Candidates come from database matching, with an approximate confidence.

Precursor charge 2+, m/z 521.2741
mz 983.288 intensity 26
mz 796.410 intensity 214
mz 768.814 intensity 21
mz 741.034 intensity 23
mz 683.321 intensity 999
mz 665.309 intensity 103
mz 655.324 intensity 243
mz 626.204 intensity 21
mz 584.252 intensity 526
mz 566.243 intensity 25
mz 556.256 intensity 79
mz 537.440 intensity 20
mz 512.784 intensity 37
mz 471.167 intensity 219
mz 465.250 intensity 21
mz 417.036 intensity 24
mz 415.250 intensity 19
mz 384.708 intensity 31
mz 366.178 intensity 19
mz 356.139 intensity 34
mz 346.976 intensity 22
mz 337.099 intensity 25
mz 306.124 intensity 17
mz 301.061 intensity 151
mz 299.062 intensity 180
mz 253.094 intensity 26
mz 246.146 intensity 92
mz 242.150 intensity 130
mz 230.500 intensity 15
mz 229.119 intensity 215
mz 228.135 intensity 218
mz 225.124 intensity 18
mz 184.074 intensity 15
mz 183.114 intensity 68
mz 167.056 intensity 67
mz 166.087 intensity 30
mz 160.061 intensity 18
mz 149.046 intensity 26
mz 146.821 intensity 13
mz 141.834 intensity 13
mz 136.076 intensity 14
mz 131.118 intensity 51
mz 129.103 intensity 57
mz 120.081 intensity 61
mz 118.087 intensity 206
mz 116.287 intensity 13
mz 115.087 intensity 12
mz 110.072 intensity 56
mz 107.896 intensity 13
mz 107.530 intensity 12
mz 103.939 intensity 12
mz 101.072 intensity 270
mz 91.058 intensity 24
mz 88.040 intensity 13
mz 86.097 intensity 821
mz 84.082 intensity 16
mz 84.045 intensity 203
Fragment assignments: 84.045 is Q-NH3 immonium, 86.097 is L/I immonium, 88.040 is D immonium, 101.072 is Q immonium, 110.072 is H immonium, 118.087 is y1, 228.135 is y2-H2O, 229.119 is y2-NH3, 242.150 is int LQ, 246.146 is y2, 253.094 is int HD, 356.139 is b3, 366.178 is int HDL, 465.250 is int HDLV, 471.167 is b4, 556.256 is a5, 566.243 is b5-H2O, 584.252 is b5, 655.324 is a6, 665.309 is b6-H2O, 683.321 is b6, 796.410 is b7
ID: SMHDLVLQV 99%
PTMs: none | Formula: C45H76N12O14S | Calculated monoisotopic mass: 1040.5325 Da | Precursor mass error: +1.1 ppm | Matched intensity: 80% | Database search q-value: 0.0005 | Protein match: Scavenger receptor class A member 3 (SCARA3, Q6AZY7) | Protein positions: 296-304 | Organism: Homo sapiens | Neutral mass: 1040.534 Da

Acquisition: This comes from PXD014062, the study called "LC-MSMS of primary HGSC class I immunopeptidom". Taxon: Homo sapiens. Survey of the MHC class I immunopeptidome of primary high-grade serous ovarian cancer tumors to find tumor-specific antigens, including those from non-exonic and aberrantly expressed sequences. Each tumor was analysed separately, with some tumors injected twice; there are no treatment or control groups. Prep note: protease digestion skipped. MS/MS acquired on Q Exactive HF.